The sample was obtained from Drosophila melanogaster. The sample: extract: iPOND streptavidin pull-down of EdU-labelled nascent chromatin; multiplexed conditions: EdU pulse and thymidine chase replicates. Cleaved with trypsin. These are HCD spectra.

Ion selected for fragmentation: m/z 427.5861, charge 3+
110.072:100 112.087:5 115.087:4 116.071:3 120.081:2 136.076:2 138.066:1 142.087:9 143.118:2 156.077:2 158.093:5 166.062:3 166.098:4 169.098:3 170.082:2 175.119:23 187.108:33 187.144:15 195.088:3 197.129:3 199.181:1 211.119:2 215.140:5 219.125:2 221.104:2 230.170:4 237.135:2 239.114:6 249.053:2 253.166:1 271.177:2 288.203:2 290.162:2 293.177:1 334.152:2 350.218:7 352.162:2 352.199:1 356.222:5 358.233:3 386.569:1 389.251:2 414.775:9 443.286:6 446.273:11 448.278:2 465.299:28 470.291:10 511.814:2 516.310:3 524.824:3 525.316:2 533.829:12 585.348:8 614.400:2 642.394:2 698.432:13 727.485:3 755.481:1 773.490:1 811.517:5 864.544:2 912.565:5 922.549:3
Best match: DVHTLLRGTIR
Match probability: 99%
Mods: none
Elemental formula: C55H97N19O16
Theoretical neutral mass: 1279.7361 Da
Precursor error: +0.3 ppm
Bonds covered: 8 of 10
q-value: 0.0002
Precursor neutral mass: 1279.736 Da
Peak annotations: 110.07 [imm. H], 112.09 [imm. R-NH3], 158.09 [y1-NH3], 175.12 [y1], 187.11 [a2], 187.14 [internal TL-CO], 197.13 [internal TL-H2O], 211.12 [internal HT-CO], 215.14 [internal TL], 221.10 [internal HT-H2O], 237.14 [internal VH], 239.11 [internal HT], 271.18 [y2-NH3], 288.20 [y2], 293.18 [y5-NH3(2+)], 334.15 [b3-H2O], 352.16 [b3], 352.20 [internal HTL], 356.22 [y9(3+)], 358.23 [y6(2+)], 389.25 [y3], 414.78 [y7(2+)], 446.27 [y4], 465.30 [y8(2+)], 524.82 [y9-H2O(2+)], 525.32 [y9-NH3(2+)], 533.83 [y9(2+)], 585.35 [y5-NH3], 698.43 [y6-NH3], 811.52 [y7-NH3], 912.57 [y8-NH3]